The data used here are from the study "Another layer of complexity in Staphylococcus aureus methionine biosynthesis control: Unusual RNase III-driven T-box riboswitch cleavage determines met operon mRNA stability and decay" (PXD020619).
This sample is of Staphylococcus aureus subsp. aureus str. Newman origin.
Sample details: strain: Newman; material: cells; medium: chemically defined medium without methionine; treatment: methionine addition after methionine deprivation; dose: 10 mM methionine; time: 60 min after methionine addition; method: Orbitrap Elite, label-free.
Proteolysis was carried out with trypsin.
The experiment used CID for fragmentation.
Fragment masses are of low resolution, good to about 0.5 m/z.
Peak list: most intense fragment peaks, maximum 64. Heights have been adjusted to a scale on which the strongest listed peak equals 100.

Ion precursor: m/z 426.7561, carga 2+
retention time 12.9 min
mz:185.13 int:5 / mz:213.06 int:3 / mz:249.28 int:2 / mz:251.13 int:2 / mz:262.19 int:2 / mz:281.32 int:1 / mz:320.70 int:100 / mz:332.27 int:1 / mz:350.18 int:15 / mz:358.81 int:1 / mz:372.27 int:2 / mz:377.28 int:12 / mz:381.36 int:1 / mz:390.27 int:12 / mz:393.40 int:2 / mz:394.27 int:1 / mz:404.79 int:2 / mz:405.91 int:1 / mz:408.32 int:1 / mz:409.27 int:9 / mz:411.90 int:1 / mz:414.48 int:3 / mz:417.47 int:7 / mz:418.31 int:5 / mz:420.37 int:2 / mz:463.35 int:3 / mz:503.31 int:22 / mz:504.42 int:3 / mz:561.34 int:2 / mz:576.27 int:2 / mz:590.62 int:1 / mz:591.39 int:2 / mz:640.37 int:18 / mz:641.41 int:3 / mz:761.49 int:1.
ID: VLHIQSR
Confidence: 0.99
Precursor mass error: -0.1 ppm | Explained intensity: 80% | Bonds covered: 5 of 6 | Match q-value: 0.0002 | Protein match: FMN-dependent NADH:quinone oxidoreductase (azoR, Q932K5) | Location: 138-144 | Taxon: Staphylococcus aureus | Observed mass: 851.498 Da
Marked peaks:
m/z 185.13: a2
m/z 213.06: b2
m/z 262.19: y2
m/z 320.70: y5 2+
m/z 350.18: b3
m/z 377.28: y6 2+
m/z 390.27: y3
m/z 463.35: b4
m/z 503.31: y4
m/z 504.42: y4 isotope
m/z 591.39: b5
m/z 640.37: y5
m/z 641.41: y5 isotope